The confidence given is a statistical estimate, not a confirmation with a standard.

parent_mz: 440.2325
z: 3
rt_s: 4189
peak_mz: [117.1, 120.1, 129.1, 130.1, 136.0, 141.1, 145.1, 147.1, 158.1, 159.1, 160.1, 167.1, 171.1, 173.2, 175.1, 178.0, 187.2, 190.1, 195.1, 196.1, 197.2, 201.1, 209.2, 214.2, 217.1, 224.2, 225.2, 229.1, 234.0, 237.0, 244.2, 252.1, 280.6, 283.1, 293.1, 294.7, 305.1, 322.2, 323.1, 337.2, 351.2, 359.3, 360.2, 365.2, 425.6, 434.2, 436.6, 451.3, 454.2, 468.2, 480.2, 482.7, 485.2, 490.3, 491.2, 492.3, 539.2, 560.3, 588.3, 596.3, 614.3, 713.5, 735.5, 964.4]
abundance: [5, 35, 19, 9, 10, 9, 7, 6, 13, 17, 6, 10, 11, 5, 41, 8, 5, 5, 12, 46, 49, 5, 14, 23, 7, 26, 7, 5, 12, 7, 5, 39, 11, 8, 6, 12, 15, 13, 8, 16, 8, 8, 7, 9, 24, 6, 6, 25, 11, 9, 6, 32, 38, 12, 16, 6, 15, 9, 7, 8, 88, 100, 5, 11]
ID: QLLGGHVEYFR, high, 99%
Mods: none; Formula: C61H91N17O16; Error: -5.5 ppm; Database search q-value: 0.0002; Source protein: Phospho-2-dehydro-3-deoxyheptonate aldolase (AB1Y20_015825, A0AB34K1K0); Location: 265-275; Species: Prymnesium parvum; Neutral mass: 1317.676 Da; Order taken from the database: Q1-L2
Fragment annotation: 175.1 -> y1 +R, 322.2 -> y2 +F, 485.2 -> y3 +Y, 614.3 -> y4 +E, 713.5 -> y5 +V, 425.6 -> y6^2+ +H, 454.2 -> y7^2+ +G, 964.4 -> y8 +G, 482.7 -> y8^2+, 539.2 -> y9^2+ +L, 158.1 -> y1-17, 305.1 -> y2-17, 468.2 -> y3-17, 224.2 -> b2-18, 337.2 -> b3-18, 451.3 -> b5-18, 588.3 -> b6-18, 294.7 -> b6-18^2+, 490.3 -> b9-18^2+, 214.2 -> a2, 120.1 -> F immonium, 136.0 -> Y immonium

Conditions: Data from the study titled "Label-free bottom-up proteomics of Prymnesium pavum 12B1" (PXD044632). The analysed material came from Prymnesium parvum. The sample: strain: 12B1; material: lyophilized cell pellet; extract: tryptic peptides (urea/SDS lysate). The protease here was trypsin. Tandem mass spectra were obtained on Orbitrap Fusion by means of HCD fragmentation. MS2 resolution: low (0.5 m/z tolerance).